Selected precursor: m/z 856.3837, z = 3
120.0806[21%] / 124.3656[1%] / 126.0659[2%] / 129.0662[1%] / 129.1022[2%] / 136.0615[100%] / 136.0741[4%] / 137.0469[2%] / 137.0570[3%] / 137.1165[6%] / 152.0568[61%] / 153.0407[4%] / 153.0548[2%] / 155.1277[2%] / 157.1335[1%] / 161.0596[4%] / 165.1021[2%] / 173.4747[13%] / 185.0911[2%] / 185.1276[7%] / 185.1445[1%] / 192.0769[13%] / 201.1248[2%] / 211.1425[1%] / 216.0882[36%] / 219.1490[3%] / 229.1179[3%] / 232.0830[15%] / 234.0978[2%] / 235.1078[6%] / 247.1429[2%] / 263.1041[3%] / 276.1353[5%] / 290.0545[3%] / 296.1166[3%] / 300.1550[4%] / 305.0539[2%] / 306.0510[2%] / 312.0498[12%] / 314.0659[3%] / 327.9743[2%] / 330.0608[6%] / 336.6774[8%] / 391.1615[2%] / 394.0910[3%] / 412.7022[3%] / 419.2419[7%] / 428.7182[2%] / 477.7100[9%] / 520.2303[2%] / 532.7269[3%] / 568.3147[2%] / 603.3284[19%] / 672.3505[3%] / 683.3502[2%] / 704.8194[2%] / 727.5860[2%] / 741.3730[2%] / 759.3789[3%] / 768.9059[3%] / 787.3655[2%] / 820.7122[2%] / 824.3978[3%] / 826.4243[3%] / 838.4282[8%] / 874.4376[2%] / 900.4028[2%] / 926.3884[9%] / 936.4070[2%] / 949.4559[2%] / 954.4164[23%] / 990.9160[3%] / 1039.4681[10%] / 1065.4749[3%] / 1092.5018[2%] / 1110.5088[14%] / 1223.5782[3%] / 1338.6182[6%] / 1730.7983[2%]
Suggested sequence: K[Label:13C(6)15N(2)]STGSVDY[Phospho]LALDFQPSS[Phospho]PSPHR[Label:13C(6)15N(4)] (strong, 95%)
Modifications: a heavy SILAC label on K1, phosphorylation on Y8, phosphorylation on S17 and a heavy SILAC label on R22
Formula: C93[13C]12H163N23[15N]6O41P2
Backbone bonds with an ion: 11 of 21
Taxon: Homo sapiens
Peak identities:
120.0806 → immonium F
136.0741 → immonium Y
185.1276 → y1
300.1550 → int. ALD
336.6774 → y6-H3PO4^2+
391.1615 → int. DFQ
419.2419 → y3
428.7182 → y8-H3PO4^2+
477.7100 → y8^2+
520.2303 → b9^2+
532.7269 → y9-H2O^2+
568.3147 → b6
603.3284 → y5
672.3505 → y6-H3PO4
683.3502 → b7
759.3789 → y7-H3PO4
926.3884 → b8
936.4070 → y8-H2O
954.4164 → y8
1039.4681 → b9
1092.5018 → b10-H2O
1110.5088 → b10
1223.5782 → b11
1338.6182 → b12

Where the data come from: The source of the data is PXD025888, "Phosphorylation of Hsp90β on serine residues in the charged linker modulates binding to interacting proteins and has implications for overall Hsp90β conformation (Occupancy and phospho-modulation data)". The sample comes from Homo sapiens. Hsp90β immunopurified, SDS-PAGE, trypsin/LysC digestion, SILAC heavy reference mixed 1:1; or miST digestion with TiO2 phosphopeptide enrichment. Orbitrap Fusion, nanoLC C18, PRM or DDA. The measurements were made on Orbitrap Fusion.